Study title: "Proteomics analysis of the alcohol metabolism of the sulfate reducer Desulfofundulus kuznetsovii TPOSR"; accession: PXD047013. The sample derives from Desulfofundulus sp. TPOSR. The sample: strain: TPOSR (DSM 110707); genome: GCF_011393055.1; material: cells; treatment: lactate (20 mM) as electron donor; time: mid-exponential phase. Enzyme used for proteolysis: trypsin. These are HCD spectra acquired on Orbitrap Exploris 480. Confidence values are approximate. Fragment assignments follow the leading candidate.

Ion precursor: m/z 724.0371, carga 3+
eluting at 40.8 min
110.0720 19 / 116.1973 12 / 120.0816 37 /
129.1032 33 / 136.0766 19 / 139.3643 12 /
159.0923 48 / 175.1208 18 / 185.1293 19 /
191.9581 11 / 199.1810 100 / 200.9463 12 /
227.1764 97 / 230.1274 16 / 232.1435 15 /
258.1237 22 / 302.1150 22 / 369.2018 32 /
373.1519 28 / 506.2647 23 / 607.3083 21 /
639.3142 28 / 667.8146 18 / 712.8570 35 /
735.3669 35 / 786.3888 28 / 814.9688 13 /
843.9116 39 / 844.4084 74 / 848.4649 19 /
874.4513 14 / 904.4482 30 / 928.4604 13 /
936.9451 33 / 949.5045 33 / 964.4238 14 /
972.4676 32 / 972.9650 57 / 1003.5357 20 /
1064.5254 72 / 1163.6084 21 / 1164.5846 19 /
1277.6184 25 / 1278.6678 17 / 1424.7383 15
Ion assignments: y1 +R 175.12 | y2 +G 232.14 | y3 +H 369.20 | y4 +H 506.26 | y5 +T 607.31 | y6 +Q 735.37 | y7 +I 848.46 | y8 +T 949.50 | y9 +D 1064.53 | y10 +V 1163.61 | y11 +N 1277.62 | y11^2+ 639.31 | y12 +F 1424.74 | y12^2+ 712.86 | y13^2+ +F 786.39 | y14^2+ +D 843.91 | y15^2+ +W 936.95 | y16^2+ +A 972.47 | b2 +LL 227.18 | a2 199.18 | internal LA 185.13 | internal AW 258.12 | internal WD 302.12 | internal AWD 373.15 | Imm-H 110.07 | Imm-F 120.08 | Imm-W 159.09 | y14^2+ 13C 844.41 | y16^2+ 13C 972.97
Best match: LLAWDFFNVDTIQTHHGR
Probability correct: 99%
Other possibilities: nothing close
Bond coverage: 16 of 17
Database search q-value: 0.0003
Neutral mass: 2169.089 Da
Order not fixed by the main ion series: none